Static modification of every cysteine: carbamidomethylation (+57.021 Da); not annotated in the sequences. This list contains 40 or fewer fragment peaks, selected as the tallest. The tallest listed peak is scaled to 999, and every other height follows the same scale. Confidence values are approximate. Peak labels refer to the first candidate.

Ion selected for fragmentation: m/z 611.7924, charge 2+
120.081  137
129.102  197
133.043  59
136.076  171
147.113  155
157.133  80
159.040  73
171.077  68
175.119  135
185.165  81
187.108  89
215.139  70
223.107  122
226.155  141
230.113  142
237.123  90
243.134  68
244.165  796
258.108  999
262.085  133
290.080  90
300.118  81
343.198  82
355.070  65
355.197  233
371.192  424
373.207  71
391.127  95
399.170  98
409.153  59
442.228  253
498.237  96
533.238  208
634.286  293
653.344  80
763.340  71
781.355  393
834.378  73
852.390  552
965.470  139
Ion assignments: b2 (258.108), y2 (244.165), y7 (852.390), b3 (371.192), y6 (781.355), y5 (634.286), b4 (442.228), y3-H2O (355.197), y4 (533.238), y1-H2O (129.102), y1 (147.113), a2 (230.113), y2-H2O (226.155), y8 (965.470), immonium F (120.081), int. TC (262.085), int. TCE (391.127), int. CE (290.080), a3 (343.198), y7-H2O (834.378), b1 (159.040), y3 (373.207), y6-H2O (763.340), immonium C(cam) (133.043), int. FTC (409.153)
First choice: [+43.0058]-DVLAFTCEPK (99%)
Calculated mass: 1221.5700 Da
Mass error: +0.2 ppm
Share of listed intensity explained: 81%
Backbone bonds with an ion: 9 of 9
Observed mass: 1221.570 Da
Order taken from the database: none

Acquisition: Taxon: Homo sapiens. Sample conditions: clinical group: histologically normal; time: fetal; material: placenta; extract: basic reversed-phase peptide fractionation; method: basic reversed-phase fractionation, LTQ Orbitrap Elite; fraction: 03. The peptides result from digestion with trypsin. Fragmentation mode: HCD.